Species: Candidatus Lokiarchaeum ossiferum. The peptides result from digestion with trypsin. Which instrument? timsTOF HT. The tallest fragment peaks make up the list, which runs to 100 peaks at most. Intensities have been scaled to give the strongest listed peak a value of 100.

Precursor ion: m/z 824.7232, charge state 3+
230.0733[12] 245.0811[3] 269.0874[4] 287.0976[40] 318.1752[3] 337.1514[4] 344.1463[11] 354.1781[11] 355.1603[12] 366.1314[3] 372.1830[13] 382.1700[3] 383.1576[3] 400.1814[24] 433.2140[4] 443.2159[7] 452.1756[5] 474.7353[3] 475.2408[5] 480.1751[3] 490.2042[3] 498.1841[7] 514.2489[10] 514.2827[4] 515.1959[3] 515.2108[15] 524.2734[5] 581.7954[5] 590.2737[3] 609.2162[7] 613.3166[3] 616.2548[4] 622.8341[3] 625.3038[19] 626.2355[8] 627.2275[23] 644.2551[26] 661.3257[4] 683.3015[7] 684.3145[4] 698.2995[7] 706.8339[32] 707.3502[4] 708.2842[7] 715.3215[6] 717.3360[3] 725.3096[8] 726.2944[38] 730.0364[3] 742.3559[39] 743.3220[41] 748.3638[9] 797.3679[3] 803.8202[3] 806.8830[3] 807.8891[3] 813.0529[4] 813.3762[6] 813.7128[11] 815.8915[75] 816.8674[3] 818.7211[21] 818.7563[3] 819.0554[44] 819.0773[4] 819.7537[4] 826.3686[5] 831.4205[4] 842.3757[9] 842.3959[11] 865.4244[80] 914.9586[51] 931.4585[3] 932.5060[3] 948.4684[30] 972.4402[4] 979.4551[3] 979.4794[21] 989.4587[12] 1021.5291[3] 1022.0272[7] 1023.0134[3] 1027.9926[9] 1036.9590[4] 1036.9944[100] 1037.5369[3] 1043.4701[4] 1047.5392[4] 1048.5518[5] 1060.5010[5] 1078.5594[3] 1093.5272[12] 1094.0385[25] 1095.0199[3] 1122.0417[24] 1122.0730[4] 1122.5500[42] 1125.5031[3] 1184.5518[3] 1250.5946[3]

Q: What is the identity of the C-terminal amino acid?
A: The residue is lysine (K).

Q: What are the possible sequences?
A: DNGIDEVVFAYSDVPHAEVMHK - almost certain, 99%

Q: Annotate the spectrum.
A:
- y(18)^2+, 1036.9944
- y(15)^2+, 865.4244
- y(14)^2+, 815.8915
- y(16)^2+, 914.9586
- parent-NH3^3+, 819.0554
- y(20)^2+ 13C, 1122.5500
- b(7), 743.3220
- b(3), 287.0976
- y(13)^2+, 742.3559
- b(7)-NH3, 726.2944
- y(12)^2+, 706.8339
- y(8), 948.4684
- b(6), 644.2551
- y(19)^2+ 13C, 1094.0385
- y(20)^2+, 1122.0417
- b(4), 400.1814
- b(6)-NH3, 627.2275
- parent-H2O^3+, 818.7211
- y(17)^2+, 979.4794
- y(11)^2+, 625.3038
- b(5), 515.2108
- y(19)^2+, 1093.5272
- b(2), 230.0733
- b(9), 989.4587
- b(8), 842.3959
- internal-DEV, 344.1463
- y(20)^3+, 748.3638
- y(18)-H2O^2+, 1027.9926
- b(7)-H2O, 725.3096
- b(6)-H2O, 626.2355
- b(5)-NH3, 498.1841
- internal-DEVV, 443.2159
- y(10)^2+, 581.7954
- y(9)^2+, 524.2734
- y(9) 13C, 1048.5518
- b(10), 1060.5010
- b(3)-H2O, 269.0874
- y(4), 514.2827
- y(9), 1047.5392
- b(9)-NH3, 972.4402
- a(6), 616.2548
- b(10)-NH3, 1043.4701
- y(8)^2+, 474.7353
- y(8)-NH3, 931.4585
- b(4)-NH3, 383.1576
- internal-YSD, 366.1314
- y(14)-H2O^2+, 806.8830
- b(4)-H2O, 382.1700